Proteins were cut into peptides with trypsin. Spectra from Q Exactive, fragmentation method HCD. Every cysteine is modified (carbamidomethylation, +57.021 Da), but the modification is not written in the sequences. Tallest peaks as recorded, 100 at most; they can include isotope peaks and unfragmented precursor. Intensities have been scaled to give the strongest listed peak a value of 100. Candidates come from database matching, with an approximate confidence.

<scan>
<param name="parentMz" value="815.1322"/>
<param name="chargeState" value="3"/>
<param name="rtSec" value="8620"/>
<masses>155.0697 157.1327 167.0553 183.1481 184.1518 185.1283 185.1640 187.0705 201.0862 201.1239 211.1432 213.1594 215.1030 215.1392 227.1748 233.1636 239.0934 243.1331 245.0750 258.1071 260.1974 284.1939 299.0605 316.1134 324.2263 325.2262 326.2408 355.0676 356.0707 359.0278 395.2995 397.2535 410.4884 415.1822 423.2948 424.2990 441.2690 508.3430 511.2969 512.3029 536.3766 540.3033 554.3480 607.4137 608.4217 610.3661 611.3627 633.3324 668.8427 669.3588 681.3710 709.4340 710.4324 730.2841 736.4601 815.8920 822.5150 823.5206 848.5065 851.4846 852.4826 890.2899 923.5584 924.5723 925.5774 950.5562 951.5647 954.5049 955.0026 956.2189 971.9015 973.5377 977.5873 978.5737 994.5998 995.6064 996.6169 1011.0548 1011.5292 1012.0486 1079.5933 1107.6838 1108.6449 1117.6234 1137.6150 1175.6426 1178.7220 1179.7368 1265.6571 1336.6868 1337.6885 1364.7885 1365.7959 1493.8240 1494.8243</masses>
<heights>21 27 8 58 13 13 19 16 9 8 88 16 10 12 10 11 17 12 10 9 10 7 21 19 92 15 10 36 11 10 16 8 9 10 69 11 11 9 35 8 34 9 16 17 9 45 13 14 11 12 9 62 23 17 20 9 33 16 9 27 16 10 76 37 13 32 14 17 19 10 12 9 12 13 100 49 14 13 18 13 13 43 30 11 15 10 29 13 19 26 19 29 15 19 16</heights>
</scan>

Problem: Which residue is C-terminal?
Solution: K = lysine.

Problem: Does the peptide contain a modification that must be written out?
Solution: Negative.

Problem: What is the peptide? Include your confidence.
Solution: PLLVIAEDVEGEALATLVVNHIK
Certainty: very strong, 99%

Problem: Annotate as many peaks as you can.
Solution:
- internal IA-CO, 157.1327
- a2, 183.1481
- a2 M+1, 184.1518
- internal IA, 185.1283
- internal LV-CO, 185.1640
- internal EG, 187.0705
- internal AE, 201.0862
- b2, 211.1432
- internal LV, 213.1594
- internal DV, 215.1030
- internal TL, 215.1392
- internal LL, 227.1748
- internal ED, 245.0750
- internal GEA, 258.1071
- y2, 260.1974
- internal VIA, 284.1939
- internal AED, 316.1134
- b3, 324.2263
- b3 M+1, 325.2262
- internal LLV, 326.2408
- a4, 395.2995
- y3, 397.2535
- internal AEDV, 415.1822
- b4, 423.2948
- b4 M+1, 424.2990
- y4, 511.2969
- y4 M+1, 512.3029
- b5, 536.3766
- y10++, 554.3480
- b6, 607.4137
- b6 M+1, 608.4217
- y5, 610.3661
- y6, 709.4340
- y6 M+1, 710.4324
- b7, 736.4601
- y7, 822.5150
- y7 M+1, 823.5206
- b8, 851.4846
- b8 M+1, 852.4826
- y8, 923.5584
- b9, 950.5562
- b9 M+1, 951.5647
- y18++, 954.5049
- y18++ M+1, 955.0026
- y9, 994.5998
- y9 M+1, 995.6064
- y9 M+2, 996.6169
- y19++, 1011.0548
- b10, 1079.5933
- y10, 1107.6838
- y11, 1178.7220
- b12, 1265.6571
- b13, 1336.6868
- b13 M+1, 1337.6885
- y13, 1364.7885
- y13 M+1, 1365.7959
- y14, 1493.8240
- y14 M+1, 1494.8243

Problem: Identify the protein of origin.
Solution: Chaperonin GroEL (groEL, O67943), residues 246 to 268.

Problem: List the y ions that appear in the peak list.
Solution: y2, y3, y4, y5, y6, y7, y8, y9, y10, y11, y13, y14, y18 and y19.

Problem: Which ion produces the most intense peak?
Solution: m/z 994.5998 represents y9, namely the last 9 residues (ATLVVNHIK), charge 1+.

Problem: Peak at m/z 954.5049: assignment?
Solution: Peak at m/z 954.5049, assigned y18++: the last 18 residues (AEDVEGEALATLVVNHIK), charge 2+.